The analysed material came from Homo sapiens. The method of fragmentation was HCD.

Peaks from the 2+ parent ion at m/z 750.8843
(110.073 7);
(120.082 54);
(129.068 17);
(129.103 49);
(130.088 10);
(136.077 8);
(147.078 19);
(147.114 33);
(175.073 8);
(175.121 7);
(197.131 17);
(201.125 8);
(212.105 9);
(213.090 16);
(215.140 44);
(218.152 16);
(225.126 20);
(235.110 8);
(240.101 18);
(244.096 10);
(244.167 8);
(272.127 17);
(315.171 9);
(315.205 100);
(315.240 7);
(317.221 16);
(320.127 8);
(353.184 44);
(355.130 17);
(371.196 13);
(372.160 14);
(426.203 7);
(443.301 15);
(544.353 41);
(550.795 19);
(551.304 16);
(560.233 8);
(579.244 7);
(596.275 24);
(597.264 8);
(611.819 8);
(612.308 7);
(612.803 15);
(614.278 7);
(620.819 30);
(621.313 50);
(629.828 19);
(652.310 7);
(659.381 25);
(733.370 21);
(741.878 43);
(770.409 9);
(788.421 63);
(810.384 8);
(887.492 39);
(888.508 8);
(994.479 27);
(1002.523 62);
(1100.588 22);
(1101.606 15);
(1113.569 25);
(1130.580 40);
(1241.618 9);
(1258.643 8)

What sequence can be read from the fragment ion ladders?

The precursor ion at m/z 750.8843 carries charge 2+, so its neutral mass is 1499.754 Da.

y-ion series, C-terminus onward, starting at 19.018 (water plus a proton):
y1 147.114: +128.096 = K
y2 218.152: +71.038 = A
y3 315.205: +97.053 = P
y4 443.301: +128.096 = K
y5 544.353: +101.052 = T
y6 659.381: +115.028 = D
y7 788.421: +129.040 = E
y8 887.492: +99.071 = V
y9 1002.523: +115.031 = D
y10 1130.580: +128.057 = Q
y11 1258.643: +128.063 = Q
From: last y ion; to: whole peptide (MH+); difference: 242.12 = a gap that could be E + L/I, or K + N, or N + Q

b ladder from the N-terminus, baseline proton = 1.007:
b ion 371.196: +370.189 = unidentified residues
b ion 614.278: +243.082 = a gap that could be D + Q, or E + N, or G + W

So far the sequence reads [242.12]QQDVEDTKPAK, with masses in place of the unread parts.

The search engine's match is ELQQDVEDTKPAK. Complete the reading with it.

The gap of 242.12 is EL, calculated 242.127.
Calculated mass 1499.747 Da; observed 1499.754 Da.

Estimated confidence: confident, 99%
Identified fragments:
- y1-H2O, 129.103
- y1-NH3, 130.088
- y1, 147.114
- y2-NH3, 201.125
- a2, 215.140
- y2, 218.152
- b2-H2O, 225.126
- int QD, 244.096
- y3, 315.205
- b3-H2O, 353.184
- b3, 371.196
- y4, 443.301
- y5, 544.353
- b5-H2O, 596.275
- b5-NH3, 597.264
- b5, 614.278
- y11-H2O 2+, 620.819
- y11-NH3 2+, 621.313
- y11 2+, 629.828
- y6, 659.381
- precursor-H2O 2+, 741.878
- y7-H2O, 770.409
- y7, 788.421
- y8, 887.492
- y9, 1002.523
- y10, 1130.580
- y11-NH3, 1241.618
- y11, 1258.643